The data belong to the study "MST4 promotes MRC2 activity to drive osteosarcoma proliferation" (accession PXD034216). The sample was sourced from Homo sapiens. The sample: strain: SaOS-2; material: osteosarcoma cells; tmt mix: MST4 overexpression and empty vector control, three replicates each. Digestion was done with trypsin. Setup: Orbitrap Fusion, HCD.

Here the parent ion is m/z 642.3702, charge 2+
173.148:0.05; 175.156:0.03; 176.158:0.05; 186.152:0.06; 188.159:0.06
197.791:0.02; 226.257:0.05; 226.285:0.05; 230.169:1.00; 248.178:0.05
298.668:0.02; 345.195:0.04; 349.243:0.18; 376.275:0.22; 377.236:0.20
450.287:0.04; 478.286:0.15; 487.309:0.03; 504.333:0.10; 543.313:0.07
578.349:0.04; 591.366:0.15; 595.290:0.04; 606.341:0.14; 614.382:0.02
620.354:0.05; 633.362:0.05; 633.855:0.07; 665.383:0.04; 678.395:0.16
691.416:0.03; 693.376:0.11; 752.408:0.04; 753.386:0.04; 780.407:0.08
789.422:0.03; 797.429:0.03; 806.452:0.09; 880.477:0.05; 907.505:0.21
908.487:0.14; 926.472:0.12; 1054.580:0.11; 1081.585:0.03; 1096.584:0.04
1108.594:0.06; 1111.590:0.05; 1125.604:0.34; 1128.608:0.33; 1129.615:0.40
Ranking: {"(tmt)-FTQSSQK(tmt)": "firm, 99%"}
Modifications: a TMT 6/10/11-plex tag on the N-terminus and a TMT 6/10/11-plex tag on K7
Chemical formula: C51[13C]8H96N12[15N]2O17
Calculated mass: 1282.7287 Da
Matched intensity: 56%
Protein match: Golgi-specific brefeldin A-resistance guanine nucleotide exchange factor 1 (GBF1, Q92538)
Species: Homo sapiens
Precursor neutral mass: 1282.726 Da
Peaks accounted for: {"230.169": "cleaved tag", "349.243": "a1", "376.275": "y1", "377.236": "b1", "450.287": "a2", "478.286": "b2", "487.309": "y2-NH3", "504.333": "y2", "578.349": "a3", "591.366": "y3", "606.341": "b3", "633.362": "prec-H2O^2", "633.855": "prec-NH3^2", "665.383": "a4", "678.395": "y4", "693.376": "b4", "752.408": "a5", "780.407": "b5", "789.422": "y5-NH3", "806.452": "y5", "907.505": "y6"}